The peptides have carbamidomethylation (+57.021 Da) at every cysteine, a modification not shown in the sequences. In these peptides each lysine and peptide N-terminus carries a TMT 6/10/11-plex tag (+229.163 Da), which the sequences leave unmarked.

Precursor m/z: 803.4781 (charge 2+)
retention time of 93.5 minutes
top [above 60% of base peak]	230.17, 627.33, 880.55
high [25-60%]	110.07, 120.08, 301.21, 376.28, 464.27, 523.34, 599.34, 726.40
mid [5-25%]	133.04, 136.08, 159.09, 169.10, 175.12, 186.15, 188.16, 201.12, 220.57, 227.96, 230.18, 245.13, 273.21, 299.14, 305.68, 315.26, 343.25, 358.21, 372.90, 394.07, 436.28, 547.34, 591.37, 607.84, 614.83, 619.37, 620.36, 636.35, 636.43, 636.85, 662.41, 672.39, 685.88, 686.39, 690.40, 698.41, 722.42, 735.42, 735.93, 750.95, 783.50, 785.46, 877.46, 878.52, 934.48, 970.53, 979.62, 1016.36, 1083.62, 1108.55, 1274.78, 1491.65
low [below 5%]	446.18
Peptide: AYYVPFLFK
Chance of being right: 0.99
Competing matches: none close
PTMs: only the fixed ones
Theoretical neutral mass: 1604.9372 Da
Share of listed intensity explained: 64%
Bonds covered: 8 of 8
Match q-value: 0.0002
Protein's organism: Drosophila melanogaster
Order not shown by the fragments: none
Labelled peaks:
376.28	y1
523.34	y2
636.43	y3
783.50	y4
880.55	y5
979.62	y6
301.21	b1
464.27	b2
627.33	b3
726.40	b4
970.53	b6
1083.62	b7
273.21	a1
436.28	a2
599.34	a3
698.41	a4
245.13	internal PF
358.21	internal PFL
120.08	imm. F
136.08	imm. Y
230.17	intact tag

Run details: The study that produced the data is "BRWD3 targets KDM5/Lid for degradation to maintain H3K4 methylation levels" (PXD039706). The origin of the sample is Drosophila melanogaster. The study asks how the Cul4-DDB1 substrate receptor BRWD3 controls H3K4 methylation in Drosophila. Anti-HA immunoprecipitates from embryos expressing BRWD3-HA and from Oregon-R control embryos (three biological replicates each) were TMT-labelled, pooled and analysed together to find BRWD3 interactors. Sample conditions: material: embryos; time: 18-24 h after egg laying; extract: anti-HA immunoprecipitation; mixed conditions: BRWD3-HA IP and Oregon-R control IP, 3 replicates each. The digesting enzyme was trypsin. Acquisition: HCD on Orbitrap Fusion.